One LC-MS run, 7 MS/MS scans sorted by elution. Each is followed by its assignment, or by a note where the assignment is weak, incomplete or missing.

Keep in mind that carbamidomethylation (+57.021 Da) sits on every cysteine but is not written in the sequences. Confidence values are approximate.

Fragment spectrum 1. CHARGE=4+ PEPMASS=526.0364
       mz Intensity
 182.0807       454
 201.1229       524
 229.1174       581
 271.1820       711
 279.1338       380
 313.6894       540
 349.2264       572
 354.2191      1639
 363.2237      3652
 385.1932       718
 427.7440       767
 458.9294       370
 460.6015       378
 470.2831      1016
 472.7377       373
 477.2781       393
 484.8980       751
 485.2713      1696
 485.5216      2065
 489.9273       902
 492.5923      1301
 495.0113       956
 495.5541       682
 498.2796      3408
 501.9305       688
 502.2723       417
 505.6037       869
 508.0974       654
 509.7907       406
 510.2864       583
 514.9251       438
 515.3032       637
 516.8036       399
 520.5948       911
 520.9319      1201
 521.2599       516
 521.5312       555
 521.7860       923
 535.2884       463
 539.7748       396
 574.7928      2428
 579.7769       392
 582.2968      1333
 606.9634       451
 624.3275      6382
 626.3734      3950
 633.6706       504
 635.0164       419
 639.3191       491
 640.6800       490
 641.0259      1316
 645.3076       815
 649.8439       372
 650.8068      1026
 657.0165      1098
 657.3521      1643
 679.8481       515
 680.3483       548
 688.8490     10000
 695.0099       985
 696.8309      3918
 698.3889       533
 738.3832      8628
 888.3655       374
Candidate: GGRNIKVEVAQARAPRESY (confidence 90%)
Error: -1.1 ppm
Share of listed intensity explained: 60%
Taxon: Chlamydomonas reinhardtii
Matched peaks: y1 182.08, y10^2 574.79, y11^2 624.33, y12^2 688.85, y13^2 738.38, y13^3 492.59, y14^3 535.29, b4 385.19, b5 498.28, b6 626.37, b6^2 313.69, b7^2 363.22, b8^2 427.74, b9^2 477.28, b13^3 460.60, y12-H2O^2 679.85, b7-H2O^2 354.22, a5 470.28, precursor-H2O^4 521.53, internal VE-CO 201.12, internal VE 229.12, precursor-H2O^4 13C 521.79, y12-H2O^2 13C 680.35

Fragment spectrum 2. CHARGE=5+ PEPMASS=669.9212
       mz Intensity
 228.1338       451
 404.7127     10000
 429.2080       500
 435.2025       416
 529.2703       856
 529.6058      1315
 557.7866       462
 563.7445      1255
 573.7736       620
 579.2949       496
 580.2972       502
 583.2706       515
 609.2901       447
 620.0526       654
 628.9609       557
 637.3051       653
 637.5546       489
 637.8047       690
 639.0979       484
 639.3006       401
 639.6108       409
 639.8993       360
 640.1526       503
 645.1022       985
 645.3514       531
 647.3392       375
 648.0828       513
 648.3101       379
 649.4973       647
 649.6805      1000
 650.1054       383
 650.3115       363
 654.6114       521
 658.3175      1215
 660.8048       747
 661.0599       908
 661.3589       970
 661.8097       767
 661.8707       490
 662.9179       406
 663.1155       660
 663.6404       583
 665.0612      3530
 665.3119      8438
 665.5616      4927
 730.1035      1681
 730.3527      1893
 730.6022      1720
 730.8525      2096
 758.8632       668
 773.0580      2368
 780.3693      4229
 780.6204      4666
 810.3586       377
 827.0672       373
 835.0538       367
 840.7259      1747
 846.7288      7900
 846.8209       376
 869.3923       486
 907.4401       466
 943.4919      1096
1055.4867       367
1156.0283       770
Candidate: VQSNPDEVCPAGWKPGDKTMKPDPKGSKEY (confidence 60%)
Matched peaks: y5 583.27, y7^2 404.71, y21^3 773.06, y29^5 650.11, b2 228.13, b4 429.21, b8 869.39, b23^3 846.73, y29^5 13C 650.31

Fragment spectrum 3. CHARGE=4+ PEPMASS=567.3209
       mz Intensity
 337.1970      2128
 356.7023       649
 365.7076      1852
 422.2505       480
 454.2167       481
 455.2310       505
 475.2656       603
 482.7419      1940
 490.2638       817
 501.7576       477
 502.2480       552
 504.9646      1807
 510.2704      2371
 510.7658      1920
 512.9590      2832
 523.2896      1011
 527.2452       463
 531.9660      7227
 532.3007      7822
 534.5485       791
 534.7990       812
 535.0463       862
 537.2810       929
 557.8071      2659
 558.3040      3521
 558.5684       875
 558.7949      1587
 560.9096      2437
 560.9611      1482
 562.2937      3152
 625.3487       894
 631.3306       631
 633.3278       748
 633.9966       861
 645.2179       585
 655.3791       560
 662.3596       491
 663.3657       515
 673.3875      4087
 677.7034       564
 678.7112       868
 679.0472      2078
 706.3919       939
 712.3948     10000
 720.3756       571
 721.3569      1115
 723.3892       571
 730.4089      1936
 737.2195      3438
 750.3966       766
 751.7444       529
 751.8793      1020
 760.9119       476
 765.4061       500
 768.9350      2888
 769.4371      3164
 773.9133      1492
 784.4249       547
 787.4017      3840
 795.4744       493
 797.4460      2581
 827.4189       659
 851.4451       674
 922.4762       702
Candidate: LAKNPGSGPRFVAGAIGPTNKTL (confidence 60%)
Matched peaks: y6 673.39, y6^2 337.20, y7 730.41, y7^2 365.71, y8^2 422.25, b15^2 712.39, b15^3 475.27, b16^2 768.94, b16^3 512.96, b17^2 797.45, b17^3 531.97, b21^3 678.71, y6-H2O 655.38, y7-H2O^2 356.70, b17^3 13C 532.30, b21^3 13C 679.05, b16^2 13C 769.44

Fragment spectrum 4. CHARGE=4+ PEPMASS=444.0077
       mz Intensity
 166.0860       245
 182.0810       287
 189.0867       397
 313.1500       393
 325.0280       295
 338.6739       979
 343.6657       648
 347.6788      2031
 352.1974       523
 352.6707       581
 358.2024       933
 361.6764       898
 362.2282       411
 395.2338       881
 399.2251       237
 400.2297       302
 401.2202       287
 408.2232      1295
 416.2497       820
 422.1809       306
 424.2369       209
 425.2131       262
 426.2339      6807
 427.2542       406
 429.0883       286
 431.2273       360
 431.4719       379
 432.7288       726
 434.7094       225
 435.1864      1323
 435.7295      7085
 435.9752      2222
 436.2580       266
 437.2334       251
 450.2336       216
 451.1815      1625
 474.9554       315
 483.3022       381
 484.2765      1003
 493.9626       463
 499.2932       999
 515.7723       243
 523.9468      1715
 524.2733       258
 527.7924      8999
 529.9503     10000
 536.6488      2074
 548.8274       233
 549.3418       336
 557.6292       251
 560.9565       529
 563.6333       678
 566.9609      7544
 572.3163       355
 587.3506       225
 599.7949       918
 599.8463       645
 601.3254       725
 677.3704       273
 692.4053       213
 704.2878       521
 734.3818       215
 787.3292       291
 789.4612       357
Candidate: KLARTVADAAVARVGQF (confidence 90%)
Error: -2.3 ppm
Share of listed intensity explained: 7%
Taxon: Chlamydomonas reinhardtii
Matched peaks: y1 166.09, y4 450.23, y6 677.37, b10^2 499.29, b11^2 548.83, b14^3 474.96, b15^3 493.96, b16^3 536.65, b7-NH3^2 362.23

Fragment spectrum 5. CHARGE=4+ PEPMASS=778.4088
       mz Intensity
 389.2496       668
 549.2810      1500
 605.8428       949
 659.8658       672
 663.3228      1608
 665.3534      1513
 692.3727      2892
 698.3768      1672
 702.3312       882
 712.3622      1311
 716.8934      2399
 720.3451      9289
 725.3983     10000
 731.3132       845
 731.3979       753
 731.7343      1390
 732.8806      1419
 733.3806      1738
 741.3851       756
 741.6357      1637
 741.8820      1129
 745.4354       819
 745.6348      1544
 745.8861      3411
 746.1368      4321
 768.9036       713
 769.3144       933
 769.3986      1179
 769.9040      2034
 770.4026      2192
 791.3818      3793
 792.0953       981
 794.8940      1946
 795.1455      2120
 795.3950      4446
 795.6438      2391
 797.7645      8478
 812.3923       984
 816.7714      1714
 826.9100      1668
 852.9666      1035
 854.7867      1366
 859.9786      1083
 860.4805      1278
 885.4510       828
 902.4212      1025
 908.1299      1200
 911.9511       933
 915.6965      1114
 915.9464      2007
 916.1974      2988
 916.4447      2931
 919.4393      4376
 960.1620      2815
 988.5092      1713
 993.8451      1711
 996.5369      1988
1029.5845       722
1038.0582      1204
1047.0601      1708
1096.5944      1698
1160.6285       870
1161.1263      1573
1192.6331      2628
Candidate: AVKNLGLAGPEVEGRQVCITVQAGNCRTL (confidence 90%)
Error: -2.0 ppm
Share of listed intensity explained: 42%
Taxon: Chlamydomonas reinhardtii
Matched peaks: y3 389.25, y4 549.28, y5 663.32, y6 720.35, y7 791.38, y8 919.44, b17^2 859.98, b19^2 996.54, b20^2 1047.06, b20^3 698.38, b21^2 1096.59, b21^3 731.40, b22^2 1160.63, b23^3 797.76, b24^3 816.77, b25^3 854.79, b26^3 908.13, b27^3 960.16, b28^3 993.85, y6-H2O 702.33, y8-NH3 902.42, b20-H2O^2 1038.06, b21^3 13C 731.73, b17^2 13C 860.48, b22^2 13C 1161.13

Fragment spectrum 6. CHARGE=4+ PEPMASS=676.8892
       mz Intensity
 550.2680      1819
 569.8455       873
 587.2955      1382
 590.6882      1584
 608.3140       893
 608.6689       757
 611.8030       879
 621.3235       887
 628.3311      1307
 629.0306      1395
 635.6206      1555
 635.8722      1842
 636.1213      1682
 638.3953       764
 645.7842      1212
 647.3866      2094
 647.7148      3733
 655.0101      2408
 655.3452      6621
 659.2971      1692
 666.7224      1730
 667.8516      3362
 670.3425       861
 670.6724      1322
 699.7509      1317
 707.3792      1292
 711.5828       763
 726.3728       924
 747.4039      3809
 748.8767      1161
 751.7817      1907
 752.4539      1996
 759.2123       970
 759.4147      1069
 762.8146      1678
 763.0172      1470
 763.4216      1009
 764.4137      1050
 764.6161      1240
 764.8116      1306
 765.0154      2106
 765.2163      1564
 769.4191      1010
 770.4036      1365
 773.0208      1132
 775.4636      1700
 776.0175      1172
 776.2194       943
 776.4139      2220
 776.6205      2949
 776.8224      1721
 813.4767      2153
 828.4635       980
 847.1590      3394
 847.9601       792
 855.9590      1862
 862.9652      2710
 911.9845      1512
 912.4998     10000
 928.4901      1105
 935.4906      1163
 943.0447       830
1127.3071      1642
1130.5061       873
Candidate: KLAGVYDPKKVIGVTSLDIVRANTF (confidence 90%)
Error: -1.7 ppm
Share of listed intensity explained: 21%
Taxon: Chlamydomonas reinhardtii
Matched peaks: y5 608.31, y6 707.38, y8 935.49, b7 747.40, b17^3 590.69, b18^2 943.04, b18^3 629.03, b19^3 666.72, b20^3 699.75, b21^3 751.78, b22^3 775.46, b23^3 813.48, b24^3 847.16

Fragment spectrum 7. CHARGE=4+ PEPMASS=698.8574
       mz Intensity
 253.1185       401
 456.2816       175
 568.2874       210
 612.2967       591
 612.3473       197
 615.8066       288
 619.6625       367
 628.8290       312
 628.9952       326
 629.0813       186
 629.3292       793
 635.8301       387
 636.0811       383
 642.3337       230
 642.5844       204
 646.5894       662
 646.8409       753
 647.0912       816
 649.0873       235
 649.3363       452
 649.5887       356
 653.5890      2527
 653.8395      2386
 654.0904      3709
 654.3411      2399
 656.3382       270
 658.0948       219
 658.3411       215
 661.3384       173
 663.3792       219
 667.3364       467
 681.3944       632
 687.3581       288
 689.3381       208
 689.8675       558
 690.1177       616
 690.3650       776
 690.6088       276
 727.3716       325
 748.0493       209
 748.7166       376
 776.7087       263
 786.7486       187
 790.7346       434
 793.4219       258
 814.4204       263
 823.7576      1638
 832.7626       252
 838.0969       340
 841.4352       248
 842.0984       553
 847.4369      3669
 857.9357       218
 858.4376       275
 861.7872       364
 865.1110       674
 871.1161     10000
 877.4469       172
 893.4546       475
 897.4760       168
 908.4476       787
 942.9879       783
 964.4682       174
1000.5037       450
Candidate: DSEKVLKDLQEKWDAVDNKGAVAAY (confidence 90%)
Error: -0.8 ppm
Share of listed intensity explained: 48%
Taxon: Chlamydomonas reinhardtii
Matched peaks: y2 253.12, y8 793.42, y9 908.45, b14^2 857.94, b15^2 893.45, b16^2 942.99, b16^3 629.00, b17^2 1000.50, b17^3 667.34, b19^3 748.05, b21^3 790.73, b22^3 823.76, b23^3 847.44, b24^3 871.12, b6-H2O 654.34, internal VLKD 456.28, b14^2 13C 858.44

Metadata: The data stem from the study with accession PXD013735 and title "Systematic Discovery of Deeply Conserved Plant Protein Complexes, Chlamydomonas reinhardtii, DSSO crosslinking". This sample is of Chlamydomonas reinhardtii origin. Experimental condition: run type: fraction series; strain: UTEX 90; material: whole-cell native extract; treatment: DSSO crosslinking (0.5 mM, 1 hour); extract: size exclusion chromatography fraction of native extract; fraction: SEC fraction 19. Proteins were digested with chymotrypsin. Setup: Orbitrap Fusion Lumos, CID.